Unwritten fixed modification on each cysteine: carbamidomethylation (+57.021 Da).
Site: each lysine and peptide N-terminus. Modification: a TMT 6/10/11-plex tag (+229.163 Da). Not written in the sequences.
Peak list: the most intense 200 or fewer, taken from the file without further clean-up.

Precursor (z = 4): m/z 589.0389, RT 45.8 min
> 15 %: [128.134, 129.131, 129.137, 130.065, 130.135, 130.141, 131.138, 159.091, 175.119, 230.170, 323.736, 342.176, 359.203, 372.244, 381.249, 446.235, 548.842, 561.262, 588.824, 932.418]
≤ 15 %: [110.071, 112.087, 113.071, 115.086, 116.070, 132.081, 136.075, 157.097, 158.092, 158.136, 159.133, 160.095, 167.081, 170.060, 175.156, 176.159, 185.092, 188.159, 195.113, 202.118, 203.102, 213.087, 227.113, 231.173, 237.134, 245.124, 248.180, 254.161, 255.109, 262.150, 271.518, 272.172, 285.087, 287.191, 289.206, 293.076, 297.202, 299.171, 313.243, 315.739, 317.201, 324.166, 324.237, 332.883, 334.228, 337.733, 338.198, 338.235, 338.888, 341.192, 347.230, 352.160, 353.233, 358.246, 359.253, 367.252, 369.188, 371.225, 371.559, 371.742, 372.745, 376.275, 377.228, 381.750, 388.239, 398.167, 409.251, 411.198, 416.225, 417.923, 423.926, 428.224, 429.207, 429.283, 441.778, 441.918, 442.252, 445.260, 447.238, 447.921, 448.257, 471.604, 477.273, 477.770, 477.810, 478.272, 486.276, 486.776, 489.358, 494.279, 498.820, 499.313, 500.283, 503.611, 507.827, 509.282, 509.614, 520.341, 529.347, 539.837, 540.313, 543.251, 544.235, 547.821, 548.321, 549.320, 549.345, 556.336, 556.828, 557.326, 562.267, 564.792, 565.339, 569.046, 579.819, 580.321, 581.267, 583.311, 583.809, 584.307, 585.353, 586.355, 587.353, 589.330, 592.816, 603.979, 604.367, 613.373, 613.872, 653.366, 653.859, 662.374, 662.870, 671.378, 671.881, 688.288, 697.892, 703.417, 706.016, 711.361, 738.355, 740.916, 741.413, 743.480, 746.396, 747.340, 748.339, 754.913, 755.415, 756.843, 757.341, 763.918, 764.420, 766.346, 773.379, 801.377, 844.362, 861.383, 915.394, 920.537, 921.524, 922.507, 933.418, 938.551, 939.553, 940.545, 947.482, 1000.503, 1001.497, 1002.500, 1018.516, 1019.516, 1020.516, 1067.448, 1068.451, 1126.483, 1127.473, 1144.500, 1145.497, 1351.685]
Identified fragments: 112.087 [imm. R-NH3]; 128.134 [reporter ion]; 129.131 [reporter ion]; 129.137 [reporter ion]; 130.135 [reporter ion]; 130.141 [reporter ion]; 131.138 [reporter ion]; 157.097 [int SP-CO]; 158.092 [y1-NH3]; 159.091 [imm. W]; 160.095 [imm. W 13C]; 167.081 [int SP-H2O]; 175.119 [y1]; 185.092 [int SP]; 213.087 [int DP]; 230.170 [tag ion]; 231.173 [tag ion 13C]; 245.124 [y2-NH3]; 254.161 [int PR]; 262.150 [y2]; 289.206 [a1]; 317.201 [b1]; 337.733 [b2 2+]; 338.235 [b2 2+ 13C]; 341.192 [y3-H2O]; 342.176 [y3-NH3]; 359.203 [y3]; 369.188 [int PRD]; 372.244 [b3-H3PO4 2+]; 372.745 [b3-H3PO4 2+ 13C]; 398.167 [int PDAN]; 428.224 [y4-H2O]; 429.207 [y4-NH3]; 446.235 [y4]; 447.238 [y4 13C]; 498.820 [b5-H3PO4 2+]; 543.251 [y5-H2O]; 544.235 [y5-NH3]; 556.336 [b6-H3PO4 2+]; 561.262 [y5]; 562.267 [y5 13C]; 581.267 [int PRDPD]; 662.374 [b8-H3PO4 2+]; 662.870 [b8-H3PO4 2+ 13C]; 697.892 [b9-H3PO4 2+]; 711.361 [b8 2+]; 743.480 [b3-H3PO4]; 747.340 [y6]; 748.339 [y6 13C]; 754.913 [b10-H3PO4 2+]; 755.415 [b10-H3PO4 2+ 13C]; 756.843 [y13 2+]; 757.341 [y13 2+ 13C]; 844.362 [y7-NH3]; 861.383 [y7]; 915.394 [y8-NH3]; 932.418 [y8]; 933.418 [y8 13C]; 1126.483 [y10-H2O]; 1127.473 [y10-NH3]; 1144.500 [y10]; 1145.497 [y10 13C]
Peptide call: SKS[+79.9663]PRDPDANWDSPSR, firm, 99%
Chemical formula: C91[13C]8H156N27[15N]2O35P
Calculated monoisotopic mass: 2352.1265 Da
Precursor error: -0.0 ppm
Matched intensity: 60%
Organism: Homo sapiens
Precursor neutral mass: 2352.126 Da
Order not fixed by the main ion series: P4-D6, P7-D8

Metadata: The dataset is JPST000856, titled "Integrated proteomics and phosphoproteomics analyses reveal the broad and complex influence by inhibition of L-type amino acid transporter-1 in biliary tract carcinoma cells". The sample analysed here came from Homo sapiens. Conditions of this sample: strain: KKU-100; material: biliary tract cancer cells; extract: IMAC phosphopeptide enrichment. Cleavage enzyme: trypsin. The mass spectrometer used for acquisition was Q Exactive.